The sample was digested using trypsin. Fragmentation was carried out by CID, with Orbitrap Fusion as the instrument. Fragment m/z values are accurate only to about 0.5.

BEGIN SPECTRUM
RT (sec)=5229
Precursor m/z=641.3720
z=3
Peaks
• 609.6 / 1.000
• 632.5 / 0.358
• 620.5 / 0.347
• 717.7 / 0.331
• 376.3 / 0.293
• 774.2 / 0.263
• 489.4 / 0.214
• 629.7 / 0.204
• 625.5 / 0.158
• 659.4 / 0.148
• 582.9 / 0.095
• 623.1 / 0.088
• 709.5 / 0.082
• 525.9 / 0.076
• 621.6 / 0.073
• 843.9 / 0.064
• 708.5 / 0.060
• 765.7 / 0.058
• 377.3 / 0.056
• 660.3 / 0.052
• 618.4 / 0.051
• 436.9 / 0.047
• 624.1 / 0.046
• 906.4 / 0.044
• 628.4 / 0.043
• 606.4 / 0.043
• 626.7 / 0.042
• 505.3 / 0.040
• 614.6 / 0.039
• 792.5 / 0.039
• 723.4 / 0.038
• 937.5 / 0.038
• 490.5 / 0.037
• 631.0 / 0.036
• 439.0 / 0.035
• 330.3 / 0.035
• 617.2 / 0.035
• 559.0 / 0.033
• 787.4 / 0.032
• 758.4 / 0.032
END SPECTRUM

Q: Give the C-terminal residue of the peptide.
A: That is lysine (K).

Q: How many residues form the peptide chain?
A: 12 residues long.

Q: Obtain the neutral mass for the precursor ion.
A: A neutral mass of 1921.094 Da follows from (m/z − 1.00728) × 3.

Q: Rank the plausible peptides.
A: (tmt)-DDSNLYINVK(ac)LK(tmt)
Match confidence: 0.99

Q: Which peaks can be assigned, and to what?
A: [(376.3, "y1"), (489.4, "y2"), (659.4, "y3"), (758.4, "y4"), (937.5, "b6"), (525.9, "b7(2+)"), (582.9, "b8(2+)"), (632.5, "b9(2+)"), (717.7, "b10(2+)"), (623.1, "y8-NH3(2+) or b9-H2O(2+)"), (774.2, "b11(2+) or b5"), (377.3, "y1 13C"), (490.5, "y2 13C"), (660.3, "y3 13C")]

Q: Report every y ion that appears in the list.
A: y1, y2, y3 and y4.

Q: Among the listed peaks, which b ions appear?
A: b6, b7, b8, b9 and b10.